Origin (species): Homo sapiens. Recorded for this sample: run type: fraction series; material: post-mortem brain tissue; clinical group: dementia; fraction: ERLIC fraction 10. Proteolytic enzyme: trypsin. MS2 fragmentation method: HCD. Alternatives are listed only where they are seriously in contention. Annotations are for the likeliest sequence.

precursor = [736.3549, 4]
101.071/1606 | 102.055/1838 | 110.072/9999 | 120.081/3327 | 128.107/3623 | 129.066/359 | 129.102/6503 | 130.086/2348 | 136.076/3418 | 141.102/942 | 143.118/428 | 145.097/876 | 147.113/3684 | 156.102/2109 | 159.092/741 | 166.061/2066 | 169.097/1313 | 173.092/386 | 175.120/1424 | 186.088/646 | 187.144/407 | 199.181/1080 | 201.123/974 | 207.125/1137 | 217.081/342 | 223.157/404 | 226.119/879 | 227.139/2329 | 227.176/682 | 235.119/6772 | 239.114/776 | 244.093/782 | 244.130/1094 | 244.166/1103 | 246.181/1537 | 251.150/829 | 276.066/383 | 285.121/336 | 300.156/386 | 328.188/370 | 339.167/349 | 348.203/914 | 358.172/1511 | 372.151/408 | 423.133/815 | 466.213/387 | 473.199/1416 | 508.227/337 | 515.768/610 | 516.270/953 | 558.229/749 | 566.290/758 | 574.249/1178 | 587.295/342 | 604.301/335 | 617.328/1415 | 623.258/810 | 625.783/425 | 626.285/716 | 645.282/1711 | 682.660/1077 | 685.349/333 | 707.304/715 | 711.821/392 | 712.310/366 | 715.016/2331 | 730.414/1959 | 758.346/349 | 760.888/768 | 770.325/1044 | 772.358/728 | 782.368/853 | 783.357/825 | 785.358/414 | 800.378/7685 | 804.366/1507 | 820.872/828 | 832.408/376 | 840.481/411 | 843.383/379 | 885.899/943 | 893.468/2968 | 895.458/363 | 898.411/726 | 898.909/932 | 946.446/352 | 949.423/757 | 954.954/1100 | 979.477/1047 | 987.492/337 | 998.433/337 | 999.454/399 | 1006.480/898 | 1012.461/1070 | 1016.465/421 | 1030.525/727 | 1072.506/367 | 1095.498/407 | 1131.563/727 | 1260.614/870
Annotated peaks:
147.11	y1
246.18	y2
617.33	y5
730.41	y6
893.47	y7
1030.53	y8
515.77	y8^2
1131.56	y9
566.29	y9^2
1260.61	y10
760.89	y12^2
898.41	y14^2
954.95	y15^2
682.66	y16^3
715.02	y17^3
156.10	b1
227.14	b2
328.19	b3
685.35	b6
800.38	b7
711.82	b12^2
785.36	b13^2
129.10	y1-H2O
130.09	y1-NH3
300.16	y5-H2O^2
946.45	y15-NH3^2
782.37	b7-H2O
783.36	b7-NH3
1016.47	b9-H2O
128.11	a1
145.10	int. AT-CO
173.09	int. AT
207.13	int. PH-CO
217.08	int. TD
223.16	int. HL-CO
235.12	int. PH
239.11	int. TH
244.09	int. NE
244.13	int. DK
251.15	int. HL
276.07	int. C(+57.02)D
348.20	int. PHL
358.17	int. DKN
372.15	int. NEQ
423.13	int. C(+57.02)DF
473.20	int. DKND
623.26	int. PHLC(+57.02)D
770.33	int. PHLC(+57.02)DF
101.07	Imm-Q
102.06	Imm-E
110.07	Imm-H
120.08	Imm-F
136.08	Imm-Y
898.91	y14^2 isotope
Proposed sequence: (+42.01)-LATDKNDPHLC(+57.02)DFIETHYLNEQVK
ID confidence: 99%
Alternative assignments: none close
PTMs: acetylation on the N-terminus and carbamidomethylation on C11
Formula: C129H196N34O43S
Precursor mass error: -0.4 ppm
Share of listed intensity explained: 73%
Bond coverage: 18 of 23
Source protein: Ferritin heavy chain (FTH1, P02794)
Residues: 121-144
Species: Homo sapiens
Observed mass: 2941.390 Da